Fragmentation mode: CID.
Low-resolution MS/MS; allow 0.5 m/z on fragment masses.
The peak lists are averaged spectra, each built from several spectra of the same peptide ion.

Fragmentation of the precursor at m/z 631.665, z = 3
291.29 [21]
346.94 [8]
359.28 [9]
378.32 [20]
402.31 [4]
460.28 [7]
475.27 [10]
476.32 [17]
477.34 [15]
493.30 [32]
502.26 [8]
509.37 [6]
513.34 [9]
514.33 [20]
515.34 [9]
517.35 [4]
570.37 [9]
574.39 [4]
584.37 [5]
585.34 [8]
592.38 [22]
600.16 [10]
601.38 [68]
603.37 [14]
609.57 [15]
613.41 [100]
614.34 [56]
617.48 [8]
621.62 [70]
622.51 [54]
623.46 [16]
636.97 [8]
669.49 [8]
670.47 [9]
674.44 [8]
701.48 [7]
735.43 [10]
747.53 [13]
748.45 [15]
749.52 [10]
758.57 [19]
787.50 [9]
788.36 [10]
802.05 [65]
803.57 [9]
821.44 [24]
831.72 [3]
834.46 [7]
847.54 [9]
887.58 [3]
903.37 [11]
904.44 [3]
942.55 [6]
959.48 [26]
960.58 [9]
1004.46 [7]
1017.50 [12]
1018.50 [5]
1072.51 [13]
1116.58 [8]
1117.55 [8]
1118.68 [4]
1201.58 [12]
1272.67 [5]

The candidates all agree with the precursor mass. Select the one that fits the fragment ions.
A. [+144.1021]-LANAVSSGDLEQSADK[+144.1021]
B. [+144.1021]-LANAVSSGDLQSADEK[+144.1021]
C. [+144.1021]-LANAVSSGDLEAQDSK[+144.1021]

The answer is C. Matched fragment ions of the b and y series: 10 for A, 8 for B and 13 for C.

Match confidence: secure
Ions assigned: y1 = 291.29, y5^2 = 346.94, y2 = 378.32, y3-18 = 475.27, y3-17 = 476.32, y3 = 493.30, b4 = 514.33, b4 iso1 = 515.34, b11-18^2 = 592.38, b11^2 = 601.38, y4-18 = 603.37, b5 = 613.41, b12^2 = 636.97, y5-18 = 674.44, b14^2 = 758.57, b7 = 787.50, b15^2 = 802.05, y6 = 821.44, b9-17 = 942.55, b9 = 959.48, b9 iso1 = 960.58, b10 = 1072.51, b11 = 1201.58, b12 = 1272.67